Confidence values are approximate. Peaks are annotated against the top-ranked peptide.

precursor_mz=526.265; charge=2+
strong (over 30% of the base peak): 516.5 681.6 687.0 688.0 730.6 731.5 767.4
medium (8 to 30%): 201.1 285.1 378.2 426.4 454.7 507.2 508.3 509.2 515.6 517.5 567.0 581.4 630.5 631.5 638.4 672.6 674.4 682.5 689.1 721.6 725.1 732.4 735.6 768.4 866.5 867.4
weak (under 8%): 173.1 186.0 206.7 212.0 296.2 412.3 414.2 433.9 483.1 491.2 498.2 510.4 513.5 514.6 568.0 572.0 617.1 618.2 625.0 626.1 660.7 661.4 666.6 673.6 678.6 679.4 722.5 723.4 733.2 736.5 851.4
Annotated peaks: 378.2 [y3 +CQK], 638.4 [y5 +FL], 767.4 [y6 +E], 866.5 [y7 +V], 433.9 [y7(2+)], 186.0 [b2 +NA], 285.1 [b3 +V], 414.2 [b4 +E], 674.4 [b6 +FL], 768.4 [y6 13C], 867.4 [y7 13C]
Proposed peptide: NAVEFLCQK (0.70)
Neutral mass: 1050.515 Da

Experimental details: Proteins were cut into peptides with trypsin. For these measurements the instrument was LTQ Orbitrap Elite and fragmentation was done by CID. Expect fragment mass errors of up to 0.5 m/z.